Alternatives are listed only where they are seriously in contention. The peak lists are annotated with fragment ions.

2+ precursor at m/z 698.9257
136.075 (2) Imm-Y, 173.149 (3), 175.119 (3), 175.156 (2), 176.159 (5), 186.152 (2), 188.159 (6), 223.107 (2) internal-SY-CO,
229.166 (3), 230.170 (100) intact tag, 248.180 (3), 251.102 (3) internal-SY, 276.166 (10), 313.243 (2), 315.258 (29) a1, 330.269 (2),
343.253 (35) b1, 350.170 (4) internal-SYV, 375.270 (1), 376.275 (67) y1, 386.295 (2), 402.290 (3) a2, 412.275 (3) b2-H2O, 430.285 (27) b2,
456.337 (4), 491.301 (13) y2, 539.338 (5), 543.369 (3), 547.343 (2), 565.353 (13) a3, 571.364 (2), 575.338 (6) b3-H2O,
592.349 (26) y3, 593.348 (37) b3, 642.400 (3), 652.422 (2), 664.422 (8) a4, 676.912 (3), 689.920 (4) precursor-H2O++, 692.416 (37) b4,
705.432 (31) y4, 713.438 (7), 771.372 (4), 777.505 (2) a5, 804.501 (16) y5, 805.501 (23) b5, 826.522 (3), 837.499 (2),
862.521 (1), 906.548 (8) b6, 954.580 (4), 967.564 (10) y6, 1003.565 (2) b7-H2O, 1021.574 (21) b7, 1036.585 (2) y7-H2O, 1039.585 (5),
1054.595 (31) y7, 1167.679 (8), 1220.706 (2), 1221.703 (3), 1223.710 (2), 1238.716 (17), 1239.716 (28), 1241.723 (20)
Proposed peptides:
#1 [TMT6plex]-ISYVLTDK[TMT6plex] (99%)
Molecular formula: C59[13C]8H111N11[15N]2O18; Error: -0.8 ppm; Intensity explained: 77%; Backbone bonds with an ion: 7 of 7; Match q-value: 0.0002; Precursor neutral mass: 1395.837 Da; Order taken from the database: none

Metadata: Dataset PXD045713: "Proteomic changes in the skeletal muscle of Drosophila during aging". Organism(s): Drosophila melanogaster. Sample conditions: run type: fraction series; strain: w1118; material: thorax (skeletal muscle), male; mixed conditions: age 1 week and 8 weeks; fraction: 5. Digestion enzyme: trypsin. These are HCD spectra acquired on Orbitrap Fusion.